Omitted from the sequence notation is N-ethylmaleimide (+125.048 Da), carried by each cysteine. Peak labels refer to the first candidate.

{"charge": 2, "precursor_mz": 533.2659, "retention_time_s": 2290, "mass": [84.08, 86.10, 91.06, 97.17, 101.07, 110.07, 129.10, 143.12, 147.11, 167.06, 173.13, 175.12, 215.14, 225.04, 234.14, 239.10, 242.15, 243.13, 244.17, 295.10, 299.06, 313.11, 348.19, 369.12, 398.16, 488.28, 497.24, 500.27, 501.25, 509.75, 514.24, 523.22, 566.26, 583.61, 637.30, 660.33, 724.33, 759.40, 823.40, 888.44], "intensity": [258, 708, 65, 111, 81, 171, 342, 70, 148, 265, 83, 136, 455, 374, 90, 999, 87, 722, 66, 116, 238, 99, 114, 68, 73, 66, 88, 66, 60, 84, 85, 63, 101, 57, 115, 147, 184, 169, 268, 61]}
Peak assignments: {"243.13": "b2", "86.10": "immonium L/I", "215.14": "a2", "129.10": "y1-H2O", "823.40": "y8", "84.08": "immonium K-NH3", "724.33": "y7", "759.40": "y8-CH4SO", "147.11": "y1", "660.33": "y7-CH4SO", "637.30": "y6", "566.26": "y5", "500.27": "b5", "888.44": "y9-CH4SO"}
Sequence: IEVSAGNTM[+15.9949]K
Posterior probability: 99%
Formula: C43H76N12O17S
Calculated mass: 1064.5172 Da
Error: +0.0 ppm
Share of listed intensity explained: 50%
Bond coverage: 5 of 9
Order taken from the database: I1-E2, G6-M9

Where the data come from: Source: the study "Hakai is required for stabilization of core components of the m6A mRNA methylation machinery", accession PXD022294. Sample organism: Drosophila melanogaster. Experimental condition: strain: S2R+; material: cells; genotype: control knockdown (lacZ dsRNA). For digestion, trypsin was used. MS instrument: Q Exactive Plus | fragmentation: HCD.